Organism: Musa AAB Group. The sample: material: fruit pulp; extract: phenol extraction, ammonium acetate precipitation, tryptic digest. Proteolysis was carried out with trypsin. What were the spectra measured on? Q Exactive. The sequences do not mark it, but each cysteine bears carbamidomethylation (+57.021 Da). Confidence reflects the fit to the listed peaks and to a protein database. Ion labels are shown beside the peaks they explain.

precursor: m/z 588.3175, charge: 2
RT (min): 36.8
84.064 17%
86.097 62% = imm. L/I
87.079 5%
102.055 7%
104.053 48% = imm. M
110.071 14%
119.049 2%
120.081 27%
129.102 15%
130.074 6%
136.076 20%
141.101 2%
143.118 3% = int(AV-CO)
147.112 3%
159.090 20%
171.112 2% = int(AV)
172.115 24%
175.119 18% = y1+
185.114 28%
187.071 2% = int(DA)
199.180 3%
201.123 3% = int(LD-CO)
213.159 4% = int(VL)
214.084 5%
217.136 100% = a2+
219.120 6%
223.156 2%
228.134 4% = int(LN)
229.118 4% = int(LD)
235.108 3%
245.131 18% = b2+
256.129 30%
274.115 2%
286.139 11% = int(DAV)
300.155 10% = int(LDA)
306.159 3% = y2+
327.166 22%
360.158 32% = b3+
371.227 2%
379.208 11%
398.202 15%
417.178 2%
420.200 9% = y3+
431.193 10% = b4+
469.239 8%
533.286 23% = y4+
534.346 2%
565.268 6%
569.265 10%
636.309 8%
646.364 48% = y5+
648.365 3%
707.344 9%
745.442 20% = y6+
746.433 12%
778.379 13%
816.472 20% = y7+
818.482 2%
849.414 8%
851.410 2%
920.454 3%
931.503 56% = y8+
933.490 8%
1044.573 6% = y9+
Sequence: MLDAVLLNMR
Match confidence: very strong
PTMs: none
Measured neutral mass: 1174.620 Da